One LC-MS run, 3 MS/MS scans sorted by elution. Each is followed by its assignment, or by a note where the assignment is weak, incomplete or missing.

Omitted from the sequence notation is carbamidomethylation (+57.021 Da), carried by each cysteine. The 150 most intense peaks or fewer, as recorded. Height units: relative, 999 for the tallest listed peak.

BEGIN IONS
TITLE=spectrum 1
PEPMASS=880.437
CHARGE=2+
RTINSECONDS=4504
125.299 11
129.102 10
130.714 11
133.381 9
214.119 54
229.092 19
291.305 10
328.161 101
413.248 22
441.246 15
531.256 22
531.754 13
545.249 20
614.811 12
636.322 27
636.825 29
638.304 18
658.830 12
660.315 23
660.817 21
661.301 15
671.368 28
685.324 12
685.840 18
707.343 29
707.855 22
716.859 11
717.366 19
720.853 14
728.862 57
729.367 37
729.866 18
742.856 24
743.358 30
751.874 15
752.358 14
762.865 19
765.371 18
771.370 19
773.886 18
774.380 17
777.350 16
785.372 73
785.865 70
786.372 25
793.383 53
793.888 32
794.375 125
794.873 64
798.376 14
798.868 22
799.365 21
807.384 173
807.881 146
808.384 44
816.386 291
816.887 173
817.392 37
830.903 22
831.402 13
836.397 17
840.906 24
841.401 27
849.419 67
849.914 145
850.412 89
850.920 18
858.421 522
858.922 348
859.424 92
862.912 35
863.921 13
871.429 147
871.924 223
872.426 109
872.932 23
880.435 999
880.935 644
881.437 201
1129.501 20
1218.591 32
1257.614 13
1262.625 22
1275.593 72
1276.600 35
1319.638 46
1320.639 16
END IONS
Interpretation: VNNIGPGAINTPINAEK and a calcium ion in place of two protons (+37.947 Da), position not fixed by the fragments - 40%; else anything else - 60%
Annotation: 1262.625 y12, 1319.638 y13, 660.315 y13++, 716.859 y14++, 773.886 y15++, 830.903 y16++, 214.119 b2, 328.161 b3, 441.246 b4, 129.102 y1-H2O, 707.855 y14-H2O++, 765.371 y15-NH3++, 413.248 a4, 871.429 parent-H2O++, 871.924 parent-NH3++, 880.435 parent++, 660.817 y13++ iso1, 831.402 y16++ iso1, 872.426 parent-NH3++ iso1, 872.932 parent-NH3++ iso2, 880.935 parent++ iso1, 881.437 parent++ iso2, 1320.639 y13 iso1

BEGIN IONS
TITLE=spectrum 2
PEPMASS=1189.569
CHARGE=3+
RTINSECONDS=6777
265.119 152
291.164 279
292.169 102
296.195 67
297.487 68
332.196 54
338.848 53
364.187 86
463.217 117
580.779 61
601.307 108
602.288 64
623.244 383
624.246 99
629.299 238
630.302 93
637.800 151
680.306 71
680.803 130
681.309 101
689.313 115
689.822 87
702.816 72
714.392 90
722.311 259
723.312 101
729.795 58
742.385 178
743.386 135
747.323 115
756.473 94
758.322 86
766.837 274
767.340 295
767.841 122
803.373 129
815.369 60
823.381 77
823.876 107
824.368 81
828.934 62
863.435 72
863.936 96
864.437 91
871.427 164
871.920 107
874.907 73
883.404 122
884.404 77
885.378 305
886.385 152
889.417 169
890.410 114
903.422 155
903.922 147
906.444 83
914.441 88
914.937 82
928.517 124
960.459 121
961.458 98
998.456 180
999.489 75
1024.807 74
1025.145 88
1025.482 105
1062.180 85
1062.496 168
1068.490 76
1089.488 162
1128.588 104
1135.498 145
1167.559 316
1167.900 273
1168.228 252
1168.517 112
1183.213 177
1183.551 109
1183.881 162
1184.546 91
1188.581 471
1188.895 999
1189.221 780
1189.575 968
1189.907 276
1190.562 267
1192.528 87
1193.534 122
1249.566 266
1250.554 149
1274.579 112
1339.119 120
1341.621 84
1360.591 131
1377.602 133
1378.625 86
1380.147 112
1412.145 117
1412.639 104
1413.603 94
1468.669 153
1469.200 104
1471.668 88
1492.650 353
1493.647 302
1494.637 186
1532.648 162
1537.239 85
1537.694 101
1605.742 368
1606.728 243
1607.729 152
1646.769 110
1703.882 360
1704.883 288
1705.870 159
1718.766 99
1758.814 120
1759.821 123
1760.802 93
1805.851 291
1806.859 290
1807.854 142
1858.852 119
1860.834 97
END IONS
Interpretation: TYVQHLM(+15.99)AENAEELISILDQGGHLYVCGDGSK selected as M+3 - 99%
Explained intensity: 46%; Cleavages seen: 24 of 31; Protein: Bifunctional cytochrome P450/NADPH--P450 reductase (BATR1942_01195, A0ABN3Z921); Protein positions: 985-1016
Annotation: 291.164 y3, 463.217 y5, 623.244 y6, 722.311 y7, 885.378 y8, 998.456 y9, 1135.498 y10, 1192.528 y11, 1249.566 y12, 1377.602 y13, 689.313 y13++, 1492.650 y14, 1605.742 y15, 803.373 y15++, 1805.851 y17, 903.422 y17++, 265.119 b2, 364.187 b3, 629.299 b5, 742.385 b6, 889.417 b7, 960.459 b8, 1089.488 b9, 602.288 b10++, 1274.579 b11, 637.800 b11++, 1532.648 b13, 766.837 b13++, 823.381 b14++, 1758.814 b15, 1360.591 y13-NH3, 680.306 y13-H2O++, 680.803 y13-NH3++, 871.427 b7-H2O, 1468.669 b13-CH4SO, 758.322 b13-NH3++, 914.441 b16-H2O++, 601.307 a5, 714.392 a6, 292.169 y3 iso1, 624.246 y6 iso1, 630.302 b5 iso1, 681.309 y13-NH3++ iso1, 723.312 y7 iso1, 743.386 b6 iso1, 767.340 b13++ iso1, 767.841 b13++ iso2, 823.876 b14++ iso1, 886.385 y8 iso1, 903.922 y17++ iso1, 914.937 b16-H2O++ iso1, 961.458 b8 iso1, 1193.534 y11 iso1, 1493.647 y14 iso1, 1759.821 b15 iso1, 1806.859 y17 iso1, 1807.854 y17 iso2

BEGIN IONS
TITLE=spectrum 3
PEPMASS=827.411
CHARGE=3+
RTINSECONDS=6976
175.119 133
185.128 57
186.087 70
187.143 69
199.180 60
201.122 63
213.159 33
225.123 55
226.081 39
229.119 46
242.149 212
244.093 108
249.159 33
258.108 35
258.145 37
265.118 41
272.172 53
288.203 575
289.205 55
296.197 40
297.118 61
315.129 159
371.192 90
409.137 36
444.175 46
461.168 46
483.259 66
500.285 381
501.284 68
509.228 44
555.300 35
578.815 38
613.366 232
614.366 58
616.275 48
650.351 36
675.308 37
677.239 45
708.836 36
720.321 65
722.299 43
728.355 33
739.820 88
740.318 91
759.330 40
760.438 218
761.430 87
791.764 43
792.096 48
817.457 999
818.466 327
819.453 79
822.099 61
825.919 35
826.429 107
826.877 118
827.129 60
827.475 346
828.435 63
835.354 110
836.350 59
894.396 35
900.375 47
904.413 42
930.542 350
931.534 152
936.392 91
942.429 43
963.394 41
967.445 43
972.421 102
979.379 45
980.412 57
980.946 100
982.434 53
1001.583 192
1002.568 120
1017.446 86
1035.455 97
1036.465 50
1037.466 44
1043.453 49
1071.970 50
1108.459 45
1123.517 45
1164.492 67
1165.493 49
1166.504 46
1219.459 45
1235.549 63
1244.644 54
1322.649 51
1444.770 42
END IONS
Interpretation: LQEEGYDTVEANEALGFLPDLR selected as M+1 - 90%
Explained intensity: 63%; Cleavages seen: 16 of 21; Protein: Riboflavin biosynthesis protein RibBA (ribBA, A0ABM5LY42); Protein positions: 309-330
Annotation: 175.119 y1, 288.203 y2, 500.285 y4, 613.366 y5, 760.438 y6, 817.457 y7, 930.542 y8, 1001.583 y9, 1244.644 y11, 1444.770 y13, 242.149 b2, 371.192 b3, 720.321 b6, 835.354 b7, 936.392 b8, 1035.455 b9, 1164.492 b10, 1235.549 b11, 483.259 y4-NH3, 225.123 b2-NH3, 1017.446 b9-H2O, 185.128 AL internal, 186.087 AN internal, 201.122 TV internal, 226.081 NE-H2O internal, 229.119 VE internal, 244.093 NE internal, 258.108 QE internal, 297.118 EAN-H2O internal, 315.129 EAN internal, 444.175 QEEG internal, 289.205 y2 iso1, 501.284 y4 iso1, 614.366 y5 iso1, 818.466 y7 iso1, 836.350 b7 iso1, 1036.465 b9 iso1, 1037.466 b9 iso2, 1165.493 b10 iso1, 1166.504 b10 iso2

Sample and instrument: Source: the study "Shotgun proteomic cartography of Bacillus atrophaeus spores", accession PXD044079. The material is from Bacillus atrophaeus ATCC 9372. The proteins were cleaved with trypsin. Acquisition instrument: Q Exactive HF.